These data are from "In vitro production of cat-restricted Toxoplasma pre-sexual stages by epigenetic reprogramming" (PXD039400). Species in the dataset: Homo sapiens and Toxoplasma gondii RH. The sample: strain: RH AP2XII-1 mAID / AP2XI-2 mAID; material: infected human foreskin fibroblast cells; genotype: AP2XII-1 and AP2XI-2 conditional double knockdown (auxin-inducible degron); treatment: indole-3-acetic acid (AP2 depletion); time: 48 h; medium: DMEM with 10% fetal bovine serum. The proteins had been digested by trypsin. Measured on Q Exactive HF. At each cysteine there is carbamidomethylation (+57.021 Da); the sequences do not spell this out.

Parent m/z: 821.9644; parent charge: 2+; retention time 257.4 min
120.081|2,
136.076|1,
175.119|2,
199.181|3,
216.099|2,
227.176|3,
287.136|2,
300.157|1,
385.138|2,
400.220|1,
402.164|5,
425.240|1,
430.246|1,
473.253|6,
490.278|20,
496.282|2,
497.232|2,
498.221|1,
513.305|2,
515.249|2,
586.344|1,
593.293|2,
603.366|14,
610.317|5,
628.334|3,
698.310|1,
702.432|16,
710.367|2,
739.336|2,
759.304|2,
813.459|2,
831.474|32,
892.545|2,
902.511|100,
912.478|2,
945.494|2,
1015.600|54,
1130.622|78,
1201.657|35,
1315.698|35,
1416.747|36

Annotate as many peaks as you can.
y1 +R (175.119); y4 +PAF (490.278); y5 +L (603.366); y6 +V (702.432); y7 +E (831.474); y8 +A (902.511); y9 +I (1015.600); y10 +D (1130.622); y11 +A (1201.657); y12 +N (1315.698); y13 +T (1416.747); b2 +LL (227.176); b5 +TNA (513.305); b6 +D (628.334); y4-NH3 (473.253); b4-NH3 (425.240); b5-NH3 (496.282); b6-H2O (610.317); a2 (199.181); internal-TN (216.099); internal-TNA (287.136); internal-ADI (300.157); internal-LTNA (400.220); internal-TNAD (402.164); imm(F) (120.081)

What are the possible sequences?
LLTNADIAEVLPAFR
Conf.: almost certain